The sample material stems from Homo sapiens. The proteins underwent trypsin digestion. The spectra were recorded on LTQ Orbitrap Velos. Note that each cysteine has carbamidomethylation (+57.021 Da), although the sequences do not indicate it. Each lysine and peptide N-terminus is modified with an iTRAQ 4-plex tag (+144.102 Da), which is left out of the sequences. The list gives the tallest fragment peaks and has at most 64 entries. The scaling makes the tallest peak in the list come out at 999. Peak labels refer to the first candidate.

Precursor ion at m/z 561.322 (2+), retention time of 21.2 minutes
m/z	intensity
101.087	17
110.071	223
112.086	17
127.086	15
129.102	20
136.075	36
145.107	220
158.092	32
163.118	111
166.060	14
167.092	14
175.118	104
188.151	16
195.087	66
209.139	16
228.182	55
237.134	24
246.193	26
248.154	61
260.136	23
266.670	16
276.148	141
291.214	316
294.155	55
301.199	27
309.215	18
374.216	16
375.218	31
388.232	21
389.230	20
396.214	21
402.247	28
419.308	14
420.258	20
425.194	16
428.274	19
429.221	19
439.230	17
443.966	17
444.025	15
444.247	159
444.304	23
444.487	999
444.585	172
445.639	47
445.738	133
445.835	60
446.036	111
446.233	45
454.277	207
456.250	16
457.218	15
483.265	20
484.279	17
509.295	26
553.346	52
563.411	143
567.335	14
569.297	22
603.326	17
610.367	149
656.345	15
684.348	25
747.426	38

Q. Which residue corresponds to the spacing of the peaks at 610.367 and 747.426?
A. Taking the difference yields 137.059, in agreement with histidine (H), residue mass 137.059.

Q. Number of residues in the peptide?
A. A total of 7 residues.

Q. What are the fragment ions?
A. 110.07 = imm H | 136.08 = imm Y | 145.11 = cleaved tag | 248.15 = a1 | 276.15 = b1 | 291.21 = y1 | 294.16 = int VHG | 374.22 = y5++ | 375.22 = b2 | 454.28 = y2 | 457.22 = int HGVY | 484.28 = a3 | 553.35 = y3 | 569.30 = b4 | 610.37 = y4 | 747.43 = y5

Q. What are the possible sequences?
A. MVHGVYK
Probability: 99%

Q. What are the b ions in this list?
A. b1, b2 and b4.